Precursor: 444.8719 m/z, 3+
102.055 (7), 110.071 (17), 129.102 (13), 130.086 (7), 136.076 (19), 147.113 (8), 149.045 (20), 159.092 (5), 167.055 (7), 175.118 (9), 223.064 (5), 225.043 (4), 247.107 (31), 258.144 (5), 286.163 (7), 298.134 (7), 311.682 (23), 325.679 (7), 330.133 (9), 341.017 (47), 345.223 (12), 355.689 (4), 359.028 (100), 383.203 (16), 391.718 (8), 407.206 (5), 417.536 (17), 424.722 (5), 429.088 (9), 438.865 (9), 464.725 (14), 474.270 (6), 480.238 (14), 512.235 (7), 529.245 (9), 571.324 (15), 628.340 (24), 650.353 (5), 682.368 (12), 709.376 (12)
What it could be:
* QYEM(+15.99)HGPEGLR: high, 99%
Calculated monoisotopic mass: 1331.5928 Da | Explained intensity: 26% | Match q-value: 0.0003 | Source protein: Alpha-2-macroglobulin (A2M, P01023) | Position in protein: 694-704 | Organism: Homo sapiens | Measured neutral mass: 1331.594 Da | Termini: one end was not made by the enzyme
Matched peaks: 102.06 [immonium E]; 110.07 [immonium H]; 136.08 [immonium Y]; 175.12 [y1]; 286.16 [y5++]; 345.22 [y3]; 383.20 [y7++]; 438.87 [parent-H2O+++]; 474.27 [y4]; 512.24 [y9-H2O++]; 571.32 [y5]; 628.34 [y6]

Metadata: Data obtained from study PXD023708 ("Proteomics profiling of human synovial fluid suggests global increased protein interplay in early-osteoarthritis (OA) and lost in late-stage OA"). The specimen is from Homo sapiens. Protein cleavage by trypsin. Spectra were acquired by HCD fragmentation; the instrument was Q Exactive HF-X.